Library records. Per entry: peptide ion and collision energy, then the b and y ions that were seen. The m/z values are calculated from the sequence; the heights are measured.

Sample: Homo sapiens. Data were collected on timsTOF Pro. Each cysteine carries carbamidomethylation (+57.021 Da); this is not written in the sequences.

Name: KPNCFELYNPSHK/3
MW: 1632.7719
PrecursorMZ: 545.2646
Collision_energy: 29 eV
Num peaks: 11
284.17 47 y2
371.20 42 y3
468.26 62 y4
567.78 74 y9++
582.30 71 y5
632.29 45 b10++
647.30 40 b5
745.36 61 y6
776.34 100 b6
858.45 9 y7
889.42 49 b7

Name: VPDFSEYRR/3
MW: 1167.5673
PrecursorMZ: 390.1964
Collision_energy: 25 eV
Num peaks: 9
331.22 41 y2
429.22 100 y6++
486.73 53 y7++
494.28 42 y3
535.26 54 y8++
623.33 24 y4
710.36 38 y5
857.43 36 y6
972.45 9 y7

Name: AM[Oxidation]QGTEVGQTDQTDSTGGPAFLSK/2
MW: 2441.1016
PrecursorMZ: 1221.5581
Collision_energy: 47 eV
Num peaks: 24
234.14 79 y2
347.14 59 b3
347.23 51 y3
404.16 68 b4
494.30 56 y4
505.21 64 b5
634.25 11 b6
662.39 56 y6
719.41 51 y7
733.32 100 b7
776.43 72 y8
790.34 52 b8
877.48 33 y9
918.40 41 b9
964.51 67 y10
1019.45 35 b10
1079.54 13 y11
1134.47 33 b11
1180.58 62 y12
1262.53 23 b12
1308.64 64 y13
1423.67 25 y14
1524.72 54 y15
1666.69 12 b16

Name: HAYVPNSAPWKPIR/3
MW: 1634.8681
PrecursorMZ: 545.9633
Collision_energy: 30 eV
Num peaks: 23
209.10 25 b2
288.20 21 y2
372.17 61 b3
385.19 31 b7++
385.26 48 y3
398.75 100 y6++
434.26 33 y7++
471.24 48 b4
513.35 33 y4
534.80 19 y9++
562.27 21 b10++
568.29 10 b5
583.33 24 y10++
682.33 31 b6
699.43 46 y5
731.39 21 b13++
769.36 25 b7
796.48 40 y6
840.40 34 b8
867.52 24 y7
954.55 15 y8
1068.59 14 y9
1165.65 12 y10

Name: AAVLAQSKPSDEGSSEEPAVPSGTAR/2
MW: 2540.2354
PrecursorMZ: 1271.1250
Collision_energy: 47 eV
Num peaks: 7
554.33 98 b6
588.31 88 y6
769.46 60 b8
855.47 100 y9
984.51 12 y10
1068.57 60 b11
1197.61 71 b12

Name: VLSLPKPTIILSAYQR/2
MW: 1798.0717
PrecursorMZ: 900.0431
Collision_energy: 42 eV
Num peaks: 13
300.19 100 b3
413.28 43 b4
510.33 50 b5
537.28 46 y4
624.31 19 y5
638.42 38 b6
737.39 19 y6
836.52 30 b8
850.48 62 y7
963.56 8 y8
1064.61 21 y9
1161.66 45 y10
1386.81 38 y12

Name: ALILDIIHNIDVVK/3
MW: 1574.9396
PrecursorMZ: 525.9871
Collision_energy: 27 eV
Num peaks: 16
287.18 8 y5++
298.21 82 b3
412.73 62 y7++
460.28 50 y4
469.28 45 y8++
525.82 43 y9++
526.32 67 b5
583.33 38 y10++
616.36 26 b11++
639.87 58 y11++
687.40 42 y6
696.42 100 y12++
752.96 34 y13++
824.46 54 y7
937.55 48 y8
1165.66 45 y10

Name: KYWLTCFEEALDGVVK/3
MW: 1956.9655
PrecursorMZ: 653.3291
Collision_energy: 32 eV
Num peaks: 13
292.17 21 b2
402.27 64 y4
478.24 44 b3
480.26 42 y9++
517.30 44 y5
591.33 72 b4
630.38 65 y6
692.38 33 b5
701.42 84 y7
830.46 88 y8
852.41 34 b6
959.50 100 y9
999.48 46 b7

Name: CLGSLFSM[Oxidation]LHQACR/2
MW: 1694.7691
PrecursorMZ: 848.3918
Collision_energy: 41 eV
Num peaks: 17
274.12 84 b2
331.14 45 b3
335.15 61 y2
406.19 51 y3
418.18 38 b4
531.26 37 b5
534.25 100 y4
671.30 89 y5
678.33 49 b6
784.39 9 y6
931.42 24 y7
1018.46 47 y8
1162.54 26 b10
1165.52 8 y9
1278.61 45 y10
1290.60 53 b11
1365.64 20 y11

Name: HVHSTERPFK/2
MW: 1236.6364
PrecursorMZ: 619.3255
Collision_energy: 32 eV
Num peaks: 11
237.13 100 b2
374.19 39 b3
391.23 70 y3
547.34 10 y4
562.27 89 b5
676.38 56 y5
691.32 40 b6
847.42 22 b7
864.46 21 y7
1001.52 38 y8
1100.58 55 y9

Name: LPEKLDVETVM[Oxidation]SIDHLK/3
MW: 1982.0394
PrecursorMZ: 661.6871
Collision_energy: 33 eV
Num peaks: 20
340.19 34 b3
397.26 36 y3
462.76 66 b8++
479.75 64 y8++
512.28 31 y4
513.28 100 b9++
562.81 40 b10++
581.37 42 b5
625.37 34 y5
636.33 47 b11++
696.39 36 b6
712.40 31 y6
758.39 40 y13++
822.44 36 y14++
859.43 35 y7
924.50 29 b8
935.48 49 y16++
958.50 29 y8
1025.55 48 b9
1059.55 61 y9

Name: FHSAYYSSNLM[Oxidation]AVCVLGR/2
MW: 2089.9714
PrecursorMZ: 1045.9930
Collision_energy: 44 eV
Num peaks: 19
232.14 59 y2
285.13 93 b2
345.22 83 y3
372.17 74 b3
443.20 73 b4
444.29 48 y4
604.32 100 y5
606.27 28 b5
703.39 40 y6
769.33 77 b6
774.43 59 y7
856.36 12 b7
921.46 23 y8
1034.55 24 y9
1148.59 40 y10
1235.62 38 y11
1317.56 29 b11
1485.72 44 y13
1648.78 40 y14

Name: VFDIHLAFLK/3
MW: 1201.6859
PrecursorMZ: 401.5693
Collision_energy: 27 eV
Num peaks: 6
364.73 97 y6++
407.27 39 y3
478.30 100 y4
591.39 72 y5
612.31 75 b5
728.45 94 y6